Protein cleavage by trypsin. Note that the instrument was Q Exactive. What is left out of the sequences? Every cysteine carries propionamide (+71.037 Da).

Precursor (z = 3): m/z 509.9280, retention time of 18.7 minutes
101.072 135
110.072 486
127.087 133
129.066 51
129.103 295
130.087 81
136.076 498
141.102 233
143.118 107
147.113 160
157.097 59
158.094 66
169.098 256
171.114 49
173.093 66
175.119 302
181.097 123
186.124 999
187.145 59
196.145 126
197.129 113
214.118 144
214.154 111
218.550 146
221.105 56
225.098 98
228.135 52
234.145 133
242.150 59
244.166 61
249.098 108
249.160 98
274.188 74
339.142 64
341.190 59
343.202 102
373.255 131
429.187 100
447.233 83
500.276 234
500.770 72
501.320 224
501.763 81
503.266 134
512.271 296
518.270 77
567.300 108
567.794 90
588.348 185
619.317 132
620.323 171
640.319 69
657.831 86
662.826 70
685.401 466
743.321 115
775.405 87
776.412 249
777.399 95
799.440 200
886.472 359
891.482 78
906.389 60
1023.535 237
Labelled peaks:
175.119  y1+ +R
274.188  y2+ +V
373.255  y3+ +V
501.320  y4+ +Q
588.348  y5+ +S
685.401  y6+ +P
343.202  y6++
799.440  y7+ +N
886.472  y8+ +S
1023.535  y9+ +H
512.271  y9++
657.831  y11++ +YQ
214.118  b2+ +NV
158.094  y1-NH3+
503.266  y9-H2O++
567.300  y10-H2O++
567.794  y10-NH3++
186.124  a2+
225.098  internal-HS
228.135  internal-QV
339.142  internal-HSN
429.187  internal-YQH
101.072  imm. Q
110.072  imm. H
136.076  imm. Y
Assignment: NVYQHSNPSQVVR [almost certain, 99%]
PTMs: none; Share of listed intensity explained: 56%; Bond coverage: 10 of 12; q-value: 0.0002; Measured neutral mass: 1526.762 Da
Likely also present: QLGVTAGASGR/2 at m/z 508.78, with b2+ 242.150, y5+ 447.233, y6+ 518.270, y7+ 619.317, y9+ 775.405